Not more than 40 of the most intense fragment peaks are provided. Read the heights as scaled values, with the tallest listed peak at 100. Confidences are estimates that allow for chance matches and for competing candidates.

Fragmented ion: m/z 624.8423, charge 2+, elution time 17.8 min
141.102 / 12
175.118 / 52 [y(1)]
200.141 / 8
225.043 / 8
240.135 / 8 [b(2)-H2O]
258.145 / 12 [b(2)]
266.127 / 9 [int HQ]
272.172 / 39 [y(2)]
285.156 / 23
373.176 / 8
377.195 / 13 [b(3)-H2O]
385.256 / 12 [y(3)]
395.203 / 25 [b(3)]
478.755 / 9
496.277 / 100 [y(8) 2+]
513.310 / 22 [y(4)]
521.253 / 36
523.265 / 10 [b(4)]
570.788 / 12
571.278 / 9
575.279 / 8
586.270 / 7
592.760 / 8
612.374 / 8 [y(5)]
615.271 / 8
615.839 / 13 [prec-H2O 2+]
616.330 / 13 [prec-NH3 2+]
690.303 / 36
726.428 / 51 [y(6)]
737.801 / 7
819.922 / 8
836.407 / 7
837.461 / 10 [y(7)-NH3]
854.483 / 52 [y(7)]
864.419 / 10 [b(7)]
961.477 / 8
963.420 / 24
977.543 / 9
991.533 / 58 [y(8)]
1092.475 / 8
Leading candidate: (ac)-SKHQNVQLPR (confidence 0.99)
Precursor mass error: -2.7 ppm
Intensity explained: 66%
Backbone bonds with an ion: 8 of 9
Source protein: Polypyrimidine tract-binding protein 1 (PTBP1, P26599)
Position in protein: 435-444
Taxon: Homo sapiens
Residues whose order the peaks leave open: S1-K2

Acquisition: Taxon: Homo sapiens. Recorded for this sample: run type: fraction series; strain: Jurkat; material: cell lysate; extract: ubiquitinated peptides (COFRADIC enrichment); method: Q Exactive. Fragmentation type: HCD.